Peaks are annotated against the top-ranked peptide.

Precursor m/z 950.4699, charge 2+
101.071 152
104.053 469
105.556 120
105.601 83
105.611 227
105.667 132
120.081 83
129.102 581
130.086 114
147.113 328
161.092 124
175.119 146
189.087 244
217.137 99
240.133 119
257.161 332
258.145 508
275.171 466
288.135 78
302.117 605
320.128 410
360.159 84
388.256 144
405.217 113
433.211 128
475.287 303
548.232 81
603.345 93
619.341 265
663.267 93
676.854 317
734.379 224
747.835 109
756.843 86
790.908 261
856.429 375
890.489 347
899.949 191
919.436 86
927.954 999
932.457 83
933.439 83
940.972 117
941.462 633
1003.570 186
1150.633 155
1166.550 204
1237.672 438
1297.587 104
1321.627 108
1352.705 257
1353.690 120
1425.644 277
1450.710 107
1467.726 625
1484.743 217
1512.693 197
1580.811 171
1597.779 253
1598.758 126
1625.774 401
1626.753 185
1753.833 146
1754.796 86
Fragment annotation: immonium Q 101.071 | immonium M 104.053 | immonium F 120.081 | y1-H2O 129.102 | y1-NH3 130.086 | y1 147.113 | a2 161.092 | b2 189.087 | y2-H2O 257.161 | y2-NH3 258.145 | y2 275.171 | b3-H2O 302.117 | b3 320.128 | internal MID 360.159 | y3 388.256 | a4 405.217 | b4 433.211 | y4 475.287 | b5 548.232 | y5 603.345 | y10^2 619.341 | b6 663.267 | y11^2 676.854 | y6 734.379 | b13-H2O^2 747.835 | b13^2 756.843 | y13^2 790.908 | y14^2 856.429 | y7 890.489 | y15^2 899.949 | precursor-H2O^2 941.462 | y8 1003.570 | y9 1150.633 | b10 1166.550 | y10 1237.672 | b11 1297.587 | y11 1352.705 | b12 1425.644 | y12-NH3 1450.710 | y12 1467.726 | b13 1512.693 | y13 1580.811 | a14 1597.779 | b14 1625.774 | b15 1753.833
Match: TSMIDDSFIRMQSIQK
Probability correct: 0.99
Chemical formula: C80H134N22O27S2 | Error: +1.2 ppm | Share of listed intensity explained: 79% | Cleavages seen: 15 of 15 | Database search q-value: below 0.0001 | Precursor neutral mass: 1898.925 Da | Order taken from the database: none

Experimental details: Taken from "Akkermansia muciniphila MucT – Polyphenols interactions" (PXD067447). Organism: Akkermansia muciniphila ATCC BAA-835. Conditions of this sample: strain: MucT (ATCC BAA-835); material: cells; medium: basal medium; treatment: vehicle control; time: 21 h. Protease: trypsin. These are HCD spectra acquired on Orbitrap Exploris 480.